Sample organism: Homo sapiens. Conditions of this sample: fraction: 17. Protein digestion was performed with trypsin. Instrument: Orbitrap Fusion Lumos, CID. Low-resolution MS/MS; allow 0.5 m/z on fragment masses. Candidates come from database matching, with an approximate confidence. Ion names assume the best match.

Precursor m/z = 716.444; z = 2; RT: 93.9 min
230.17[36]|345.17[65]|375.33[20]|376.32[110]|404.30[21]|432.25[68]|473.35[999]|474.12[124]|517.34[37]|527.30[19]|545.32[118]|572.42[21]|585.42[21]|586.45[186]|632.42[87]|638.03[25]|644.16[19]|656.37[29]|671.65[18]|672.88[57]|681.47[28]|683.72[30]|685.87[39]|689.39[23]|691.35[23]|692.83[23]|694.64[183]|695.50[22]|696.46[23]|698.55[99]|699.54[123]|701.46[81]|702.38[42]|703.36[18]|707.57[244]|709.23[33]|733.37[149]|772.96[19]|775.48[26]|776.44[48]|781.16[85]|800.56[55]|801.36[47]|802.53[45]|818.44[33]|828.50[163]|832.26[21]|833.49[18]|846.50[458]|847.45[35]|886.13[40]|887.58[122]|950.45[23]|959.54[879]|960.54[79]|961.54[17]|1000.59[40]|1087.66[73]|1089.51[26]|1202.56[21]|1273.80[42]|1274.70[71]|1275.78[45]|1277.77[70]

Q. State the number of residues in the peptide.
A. Number of residues: 9.

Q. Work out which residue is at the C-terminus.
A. Lysine, K.

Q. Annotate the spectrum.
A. 376.32 [y1+ +K(tmt)]; 473.35 [y2+ +P]; 586.45 [y3+ +I]; 699.54 [y4+ +L]; 800.56 [y5+ +T]; 887.58 [y6+ +S]; 1000.59 [y7+ +L]; 1087.66 [y8+ +S]; 345.17 [b1+ +(tmt)-D]; 432.25 [b2+ +S]; 545.32 [b3+ +L]; 632.42 [b4+ +S]; 733.37 [b5+ +T]; 846.50 [b6+ +L]; 959.54 [b7+ +I]; 681.47 [y4-H2O+]; 527.30 [b3-H2O+]; 828.50 [b6-H2O+]; 404.30 [a2+]; 517.34 [a3+]; 707.57 [precursor-H2O++]; 847.45 [b6+ M+1]; 960.54 [b7+ M+1]

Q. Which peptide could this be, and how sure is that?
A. (tmt)-DSLSTLIPK(tmt) 99%